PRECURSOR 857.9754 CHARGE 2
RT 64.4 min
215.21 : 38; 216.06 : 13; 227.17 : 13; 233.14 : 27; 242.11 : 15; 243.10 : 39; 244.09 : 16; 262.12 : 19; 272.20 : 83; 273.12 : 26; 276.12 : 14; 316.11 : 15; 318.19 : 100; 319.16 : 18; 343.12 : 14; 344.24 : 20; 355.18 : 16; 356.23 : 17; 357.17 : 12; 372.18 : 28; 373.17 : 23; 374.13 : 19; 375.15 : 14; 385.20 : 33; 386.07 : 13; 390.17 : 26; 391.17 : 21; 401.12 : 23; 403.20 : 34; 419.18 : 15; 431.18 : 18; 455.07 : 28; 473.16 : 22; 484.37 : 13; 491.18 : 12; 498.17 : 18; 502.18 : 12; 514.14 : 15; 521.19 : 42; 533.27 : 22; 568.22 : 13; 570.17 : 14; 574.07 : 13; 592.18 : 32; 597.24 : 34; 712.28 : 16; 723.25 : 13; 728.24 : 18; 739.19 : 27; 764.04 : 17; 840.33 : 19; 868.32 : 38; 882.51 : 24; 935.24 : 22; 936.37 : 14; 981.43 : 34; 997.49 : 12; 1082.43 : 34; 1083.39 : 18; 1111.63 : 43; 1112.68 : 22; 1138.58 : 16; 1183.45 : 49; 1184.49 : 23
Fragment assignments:
272.20  y2 +PR
385.20  y3 +I
498.17  y4 +L
597.24  y5 +V
712.28  y6 +D
882.51  y8 +GL
997.49  y9 +D
1111.63  y10 +N
243.10  b2 +EL
390.17  b3 +F
491.18  b4 +T
372.18  b3-H2O
473.16  b4-H2O
215.21  a2
1112.68  y10 iso1
Ranked matches: {"ELFTLNDGLDVLIPR": "near certain"}
Chemical formula: C78H127N19O24
Precursor mass error: +3.6 ppm
Order taken from the database: E1-L2, G8-L9, P14-R15

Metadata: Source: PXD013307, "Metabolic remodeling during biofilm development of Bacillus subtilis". Biological source: Bacillus subtilis subsp. subtilis NCIB 3610 = ATCC 6051 = DSM 10. The sample: strain: NCIB 3610; material: pellicle biofilm cells; time: 28 h. Peptides were generated by digestion with trypsin. Fragmentation by HCD. Fragment masses are of low resolution, good to about 0.5 m/z.